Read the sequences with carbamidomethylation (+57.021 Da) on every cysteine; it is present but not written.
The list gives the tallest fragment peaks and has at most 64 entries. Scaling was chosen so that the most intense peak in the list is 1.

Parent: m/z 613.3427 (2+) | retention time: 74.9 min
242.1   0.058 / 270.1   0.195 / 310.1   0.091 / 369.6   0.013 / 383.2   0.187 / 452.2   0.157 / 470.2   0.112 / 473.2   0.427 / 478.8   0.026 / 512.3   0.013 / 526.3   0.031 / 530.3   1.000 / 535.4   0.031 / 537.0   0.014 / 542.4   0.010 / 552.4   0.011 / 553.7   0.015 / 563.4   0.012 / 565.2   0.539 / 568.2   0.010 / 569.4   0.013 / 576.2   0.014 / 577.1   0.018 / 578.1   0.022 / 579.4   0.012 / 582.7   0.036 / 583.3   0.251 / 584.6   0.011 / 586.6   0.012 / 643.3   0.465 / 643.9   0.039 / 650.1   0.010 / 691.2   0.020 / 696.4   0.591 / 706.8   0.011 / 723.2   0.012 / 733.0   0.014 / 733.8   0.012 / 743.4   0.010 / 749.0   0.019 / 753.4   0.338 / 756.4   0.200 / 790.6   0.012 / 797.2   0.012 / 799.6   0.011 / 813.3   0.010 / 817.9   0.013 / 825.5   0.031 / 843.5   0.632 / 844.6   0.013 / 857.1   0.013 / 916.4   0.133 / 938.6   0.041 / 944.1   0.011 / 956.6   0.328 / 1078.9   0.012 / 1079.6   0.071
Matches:
* [+27.9949]-GAILSLLGYYK [90%]
Precursor error: -3.7 ppm
Intensity explained: 93%
Bond coverage: 9 of 10
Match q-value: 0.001
Neutral mass: 1224.671 Da
Matched peaks:
- a3, 242.1
- b3, 270.1
- y2, 310.1
- b4, 383.2
- b5-18, 452.2
- b5, 470.2
- y3, 473.2
- y8^2+, 478.8
- y9-18^2+, 526.3
- y4, 530.3
- y9^2+, 535.4
- b6-18, 565.2
- b6, 583.3
- y5, 643.3
- b7, 696.4
- b8, 753.4
- y6, 756.4
- y7-18, 825.5
- y7, 843.5
- y7 isotope, 844.6
- b9, 916.4
- y8-18, 938.6
- y8, 956.6
- b10, 1079.6

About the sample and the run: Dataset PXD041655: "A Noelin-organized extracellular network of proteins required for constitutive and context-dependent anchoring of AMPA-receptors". The study covers Mus musculus and Rattus norvegicus. Experimental condition: method: Orbitrap Elite, nanoLC-MS/MS, CID top-10, positive; genotype: wild type; treatment: affinity purification with anti-GluA1-4 antibody mix. Enzyme: trypsin. MS/MS fragmentation: CID. The fragment scans are low resolution (about ±0.5 m/z).